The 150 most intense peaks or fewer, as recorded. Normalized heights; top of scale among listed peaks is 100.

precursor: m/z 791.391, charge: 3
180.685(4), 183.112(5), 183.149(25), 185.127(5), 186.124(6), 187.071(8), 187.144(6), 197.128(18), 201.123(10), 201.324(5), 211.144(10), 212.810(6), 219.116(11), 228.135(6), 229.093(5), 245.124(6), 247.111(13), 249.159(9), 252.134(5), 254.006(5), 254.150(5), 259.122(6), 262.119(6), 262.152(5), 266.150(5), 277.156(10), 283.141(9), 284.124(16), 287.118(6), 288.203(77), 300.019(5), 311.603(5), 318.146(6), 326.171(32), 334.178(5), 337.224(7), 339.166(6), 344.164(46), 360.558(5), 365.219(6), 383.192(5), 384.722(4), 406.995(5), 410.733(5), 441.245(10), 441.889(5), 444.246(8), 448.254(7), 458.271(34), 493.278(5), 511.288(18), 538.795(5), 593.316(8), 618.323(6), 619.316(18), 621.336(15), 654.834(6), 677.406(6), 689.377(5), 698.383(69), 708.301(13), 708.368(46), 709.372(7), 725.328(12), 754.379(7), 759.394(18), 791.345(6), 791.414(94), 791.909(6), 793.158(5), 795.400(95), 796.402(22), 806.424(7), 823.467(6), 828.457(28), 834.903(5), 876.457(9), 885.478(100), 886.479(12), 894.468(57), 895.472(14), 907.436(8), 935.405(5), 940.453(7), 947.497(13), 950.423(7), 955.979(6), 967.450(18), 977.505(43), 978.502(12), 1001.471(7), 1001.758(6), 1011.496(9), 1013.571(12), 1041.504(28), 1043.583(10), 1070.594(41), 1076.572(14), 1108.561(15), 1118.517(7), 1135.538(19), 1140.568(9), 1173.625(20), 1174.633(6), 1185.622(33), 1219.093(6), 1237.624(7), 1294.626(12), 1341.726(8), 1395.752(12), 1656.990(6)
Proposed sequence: LYGYNNLEPAPVM[Oxidation]VSSYPVSR (confidence 99%)
PTMs: oxidation on M13 | Calculated mass: 2371.1518 Da | Cleavages seen: 14 of 20 | From protein: Phenylalanine--tRNA ligase beta subunit (pheT, Q8KEF9) | Measured neutral mass: 2371.151 Da
Assigned peaks: 245.124 y2-NH3, 249.159 a2, 262.152 y2, 266.150 int(PAP), 277.156 b2, 334.178 b3, 344.164 int(PVM[Oxidation]), 365.219 int(PAPV), 441.245 y4-NH3, 458.271 y4, 619.316 y11++, 621.336 y5, 654.834 y12++, 708.301 b6-NH3, 708.368 y6, 709.372 y6 13C, 725.328 b6, 795.400 y7, 796.402 y7 13C, 876.457 y8-H2O, 894.468 y8, 895.472 y8 13C, 950.423 b8-NH3, 967.450 b8, 977.505 y9-CH4SO, 978.502 y9-CH4SO 13C, 1041.504 y9, 1076.572 y10-CH4SO, 1118.517 b10-NH3, 1135.538 b10, 1140.568 y10, 1173.625 y11-CH4SO, 1174.633 y11-CH4SO 13C, 1237.624 y11

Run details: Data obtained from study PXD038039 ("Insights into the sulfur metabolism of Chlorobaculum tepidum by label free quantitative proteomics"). Sample source (organism): Chlorobaculum tepidum TLS. Experimental condition: material: whole cell lysate; time: 20 hours post incubation. The proteins underwent trypsin digestion. Fragmentation was carried out by HCD.